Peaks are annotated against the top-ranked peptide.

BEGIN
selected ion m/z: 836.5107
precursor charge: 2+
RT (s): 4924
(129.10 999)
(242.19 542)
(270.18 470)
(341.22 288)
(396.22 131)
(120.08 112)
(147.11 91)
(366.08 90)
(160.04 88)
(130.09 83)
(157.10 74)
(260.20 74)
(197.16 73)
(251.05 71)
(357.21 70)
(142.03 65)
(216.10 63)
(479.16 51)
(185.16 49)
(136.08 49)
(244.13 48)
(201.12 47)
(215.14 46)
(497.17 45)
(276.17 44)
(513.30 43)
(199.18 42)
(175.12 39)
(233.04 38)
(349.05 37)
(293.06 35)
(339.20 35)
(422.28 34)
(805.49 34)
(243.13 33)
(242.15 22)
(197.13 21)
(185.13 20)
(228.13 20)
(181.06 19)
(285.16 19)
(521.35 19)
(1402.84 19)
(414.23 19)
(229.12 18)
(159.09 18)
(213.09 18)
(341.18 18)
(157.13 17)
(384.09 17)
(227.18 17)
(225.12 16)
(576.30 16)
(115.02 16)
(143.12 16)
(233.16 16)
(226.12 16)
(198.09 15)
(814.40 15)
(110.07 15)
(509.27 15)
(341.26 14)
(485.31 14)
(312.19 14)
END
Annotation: imm F at 120.08; a1 at 129.10; y1-NH3 at 130.09; y1 at 147.11; b1 at 157.10; internal IS at 201.12; internal SGV-H2O at 226.12; internal NI at 228.13; internal LQ at 242.15; a2 at 242.19; internal SGV at 244.13; b2 at 270.18; internal FK at 276.17; internal LGN at 285.16; b3-H2O at 339.20; internal VLQ at 341.22; b3 at 357.21; b4-H2O at 396.22; b4 at 414.23; y3 at 422.28; a5 at 485.31; b5 at 513.30; y4 at 521.35; y7 at 805.49; y13 at 1402.84
Assignment: (+57.02)-VISGVLQLGNIVFKK, 0.90
PTMs: carbamidomethylation on the N-terminus | Molecular formula: C78H134N20O20 | Mass error: -0.9 ppm | Intensity explained: 71% | Bond coverage: 9 of 14 | Protein: Myosin-9 (MYH9, P35579) | Residues: 342-356 | Neutral mass: 1671.007 Da

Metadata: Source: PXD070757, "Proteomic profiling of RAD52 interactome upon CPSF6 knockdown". Organism(s): Homo sapiens. The study maps proteins that co-purify with FLAG-tagged RAD52 in HEK293T cells and asks how the interactome changes when CPSF6 is depleted by shRNA. RAD52-FLAG pulldowns from CPSF6-knockdown and control-shRNA cells are compared, with an empty-vector FLAG pulldown as background control. Sample conditions: strain: HEK293T; material: cells; genotype: control shRNA; extract: anti-FLAG immunoprecipitation. Proteolysis: trypsin. Acquisition details: instrument Q Exactive, fragmentation HCD.